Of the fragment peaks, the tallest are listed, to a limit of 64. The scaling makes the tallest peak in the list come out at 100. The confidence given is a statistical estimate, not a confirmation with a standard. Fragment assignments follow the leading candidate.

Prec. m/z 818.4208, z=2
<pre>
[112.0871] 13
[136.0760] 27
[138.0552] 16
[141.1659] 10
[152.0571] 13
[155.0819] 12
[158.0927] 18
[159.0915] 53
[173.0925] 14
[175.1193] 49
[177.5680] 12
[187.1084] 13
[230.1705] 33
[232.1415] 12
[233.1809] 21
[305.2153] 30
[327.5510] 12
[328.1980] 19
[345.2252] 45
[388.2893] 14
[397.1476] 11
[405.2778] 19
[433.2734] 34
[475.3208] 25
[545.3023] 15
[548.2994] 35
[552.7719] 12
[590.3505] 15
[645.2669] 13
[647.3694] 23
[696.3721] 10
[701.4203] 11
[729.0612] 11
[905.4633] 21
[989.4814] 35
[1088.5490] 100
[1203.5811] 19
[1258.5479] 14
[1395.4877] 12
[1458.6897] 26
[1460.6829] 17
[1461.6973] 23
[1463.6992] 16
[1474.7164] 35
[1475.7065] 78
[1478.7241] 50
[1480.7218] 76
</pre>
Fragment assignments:
175.12 → y1 +R
232.14 → y2 +G
345.23 → y3 +L
545.30 → y5 +AE
989.48 → y10
1088.55 → y11 +V
1203.58 → y12 +D
433.27 → b1 +[TMTpro]-Q
548.30 → b2 +D
647.37 → b3 +V
905.46 → b7
158.09 → y1-NH3
328.20 → y3-NH3
405.28 → a1
112.09 → immonium R-NH3
159.09 → immonium W
305.22 → intact tag
Possible identities:
1. [TMTpro]-QDVGGGSWAELGR (confident)
Molecular formula: C64[13C]7H111N19[15N]2O23; Monoisotopic mass: 1634.8337 Da; Intensity explained: 45%; Cleavages seen: 8 of 12; Source protein: Copine-1 (CPNE1, Q99829); Residues: 34-46; Organism: Homo sapiens; Residues whose order the peaks leave open: G4-S7, A9-E10

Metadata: Source species: Homo sapiens. Conditions of this sample: strain: LNCaP; material: nuclear lysate. Proteolytic enzyme: trypsin. These are HCD spectra acquired on Orbitrap Exploris 480.